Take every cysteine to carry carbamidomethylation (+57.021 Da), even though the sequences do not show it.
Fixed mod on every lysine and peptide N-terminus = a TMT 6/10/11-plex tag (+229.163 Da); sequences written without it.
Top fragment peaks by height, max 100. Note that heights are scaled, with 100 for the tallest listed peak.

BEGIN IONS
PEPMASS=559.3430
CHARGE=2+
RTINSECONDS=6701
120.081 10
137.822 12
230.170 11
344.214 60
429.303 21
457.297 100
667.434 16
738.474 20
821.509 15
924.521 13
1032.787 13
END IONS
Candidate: NLPLATIF - high
PTMs: only the fixed ones
Calculated mass: 1116.6746 Da
Observed mass: 1116.671 Da
Peak assignments: 457.297 [b(2)]; 344.214 [b(1)]; 429.303 [a(2)]; 738.474 [b(5)]; 667.434 [b(4)]; 821.509 [b(6)-H2O]; 230.170 [cleaved tag]; 120.081 [immonium F]

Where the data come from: The sample material stems from Danio rerio. Sample details: material: liver; time: 21 days exposure. Digestion enzyme: trypsin. Instrument used: Q Exactive.